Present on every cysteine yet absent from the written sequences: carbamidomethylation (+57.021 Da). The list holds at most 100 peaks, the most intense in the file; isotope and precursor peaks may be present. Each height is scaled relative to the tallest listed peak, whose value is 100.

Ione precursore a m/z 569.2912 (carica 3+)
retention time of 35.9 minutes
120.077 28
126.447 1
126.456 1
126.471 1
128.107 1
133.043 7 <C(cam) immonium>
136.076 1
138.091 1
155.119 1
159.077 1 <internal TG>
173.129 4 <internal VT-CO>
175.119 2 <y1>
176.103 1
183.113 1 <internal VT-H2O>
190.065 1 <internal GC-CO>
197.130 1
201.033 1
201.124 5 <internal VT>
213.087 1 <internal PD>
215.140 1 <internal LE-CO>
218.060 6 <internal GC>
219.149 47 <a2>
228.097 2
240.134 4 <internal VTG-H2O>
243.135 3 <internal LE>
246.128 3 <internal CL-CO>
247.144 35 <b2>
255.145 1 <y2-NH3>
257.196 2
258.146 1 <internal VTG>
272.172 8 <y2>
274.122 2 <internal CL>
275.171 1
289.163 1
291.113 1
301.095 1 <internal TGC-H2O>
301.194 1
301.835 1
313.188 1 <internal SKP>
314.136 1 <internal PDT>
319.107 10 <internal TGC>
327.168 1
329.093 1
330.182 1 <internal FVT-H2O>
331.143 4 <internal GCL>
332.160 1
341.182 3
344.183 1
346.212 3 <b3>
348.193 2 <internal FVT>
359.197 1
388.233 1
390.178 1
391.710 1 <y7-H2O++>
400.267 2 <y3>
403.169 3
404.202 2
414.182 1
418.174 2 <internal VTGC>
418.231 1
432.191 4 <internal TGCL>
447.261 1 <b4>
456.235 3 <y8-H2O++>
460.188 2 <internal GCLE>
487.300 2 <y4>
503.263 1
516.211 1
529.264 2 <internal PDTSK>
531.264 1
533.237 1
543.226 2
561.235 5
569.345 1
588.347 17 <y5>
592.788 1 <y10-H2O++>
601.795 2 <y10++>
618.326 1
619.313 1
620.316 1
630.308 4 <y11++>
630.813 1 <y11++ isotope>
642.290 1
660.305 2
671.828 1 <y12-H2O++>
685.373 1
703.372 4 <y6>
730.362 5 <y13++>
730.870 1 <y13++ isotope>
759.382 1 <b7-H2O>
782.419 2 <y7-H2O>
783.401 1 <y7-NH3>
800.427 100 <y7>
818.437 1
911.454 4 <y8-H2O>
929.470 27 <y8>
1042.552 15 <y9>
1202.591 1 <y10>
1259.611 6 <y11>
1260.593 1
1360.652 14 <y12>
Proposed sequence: VFVTGCLEPDTSKPR, probability 99%
Calculated mass: 1704.8505 Da | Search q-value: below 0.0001

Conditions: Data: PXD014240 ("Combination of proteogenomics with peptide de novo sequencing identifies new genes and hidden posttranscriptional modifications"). Organism of origin: Sordaria macrospora. Peptides were generated by digestion with trypsin.